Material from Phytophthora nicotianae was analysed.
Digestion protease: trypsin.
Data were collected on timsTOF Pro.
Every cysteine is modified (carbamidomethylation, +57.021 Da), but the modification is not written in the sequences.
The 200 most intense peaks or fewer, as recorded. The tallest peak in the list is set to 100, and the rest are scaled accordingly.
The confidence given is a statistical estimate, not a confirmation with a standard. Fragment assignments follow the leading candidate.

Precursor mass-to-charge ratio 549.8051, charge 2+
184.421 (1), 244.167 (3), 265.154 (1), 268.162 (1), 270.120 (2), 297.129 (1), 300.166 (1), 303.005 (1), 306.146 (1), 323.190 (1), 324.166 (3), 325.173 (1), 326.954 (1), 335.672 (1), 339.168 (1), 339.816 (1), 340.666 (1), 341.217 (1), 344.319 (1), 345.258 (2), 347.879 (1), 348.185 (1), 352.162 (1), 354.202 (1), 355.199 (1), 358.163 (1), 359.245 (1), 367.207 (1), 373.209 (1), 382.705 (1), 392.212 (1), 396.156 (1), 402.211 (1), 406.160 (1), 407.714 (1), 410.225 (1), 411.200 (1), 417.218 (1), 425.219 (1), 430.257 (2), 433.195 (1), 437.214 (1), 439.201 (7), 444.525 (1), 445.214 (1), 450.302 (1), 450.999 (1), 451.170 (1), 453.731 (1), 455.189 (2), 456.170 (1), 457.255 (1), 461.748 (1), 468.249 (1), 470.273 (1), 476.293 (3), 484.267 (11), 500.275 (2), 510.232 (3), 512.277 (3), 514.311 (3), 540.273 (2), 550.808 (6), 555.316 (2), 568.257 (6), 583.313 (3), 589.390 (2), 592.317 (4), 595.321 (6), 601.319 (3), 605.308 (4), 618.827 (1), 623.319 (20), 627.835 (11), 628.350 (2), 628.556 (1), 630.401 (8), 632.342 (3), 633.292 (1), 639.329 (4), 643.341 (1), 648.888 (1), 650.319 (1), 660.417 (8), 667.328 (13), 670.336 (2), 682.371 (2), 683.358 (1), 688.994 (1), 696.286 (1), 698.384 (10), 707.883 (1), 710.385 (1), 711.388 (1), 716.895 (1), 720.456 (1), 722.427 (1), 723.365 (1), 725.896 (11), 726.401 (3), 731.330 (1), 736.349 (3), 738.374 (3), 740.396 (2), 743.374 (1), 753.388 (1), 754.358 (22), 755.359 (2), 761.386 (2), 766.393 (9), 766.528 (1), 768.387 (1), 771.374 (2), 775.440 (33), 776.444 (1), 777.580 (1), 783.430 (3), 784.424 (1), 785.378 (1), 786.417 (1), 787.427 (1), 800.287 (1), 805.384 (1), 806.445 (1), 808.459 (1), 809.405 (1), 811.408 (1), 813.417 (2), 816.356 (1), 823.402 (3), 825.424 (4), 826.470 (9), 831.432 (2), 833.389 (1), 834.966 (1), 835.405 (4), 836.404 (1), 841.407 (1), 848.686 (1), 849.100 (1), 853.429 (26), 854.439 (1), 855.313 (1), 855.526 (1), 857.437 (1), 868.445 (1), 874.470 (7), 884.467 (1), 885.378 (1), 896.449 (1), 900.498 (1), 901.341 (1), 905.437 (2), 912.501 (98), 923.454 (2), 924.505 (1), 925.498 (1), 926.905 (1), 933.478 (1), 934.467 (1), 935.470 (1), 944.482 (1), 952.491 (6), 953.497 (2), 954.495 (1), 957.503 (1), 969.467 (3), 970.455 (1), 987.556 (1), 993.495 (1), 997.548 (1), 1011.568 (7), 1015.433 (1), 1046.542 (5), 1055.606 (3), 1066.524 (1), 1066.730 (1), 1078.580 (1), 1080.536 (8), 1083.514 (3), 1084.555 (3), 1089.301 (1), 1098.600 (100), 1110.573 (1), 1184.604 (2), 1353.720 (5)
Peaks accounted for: y4 (476.293); y6 +AL (660.417); y7 +D (775.440); y8 +H (912.501); y9 +V (1011.568); b3 +SVH (324.166); b4 +D (439.201); b5 +A (510.232); b6 +L (623.319); b7 +M (754.358); b8 +V (853.429); b9 +V (952.491); b6-H2O (605.308); b7-H2O (736.349); b8-H2O (835.405); a4 (411.200); a6 (595.321); a9 (924.505); p (1098.600); internal VHD (352.162); internal HDAL (437.214); b7 iso1 (755.359); y7 iso1 (776.444); b8-H2O iso1 (836.404); b8 iso1 (854.439); b9 iso1 (953.497); b9 iso2 (954.495)
What it could be:
#1 SVHDALMVVK - 99%
Modified residues: none; Elemental formula: C48H83N13O14S; Precursor error: +4.8 ppm; Share of listed intensity explained: 56%; Neutral mass: 1097.596 Da; Residues the ladder does not order: none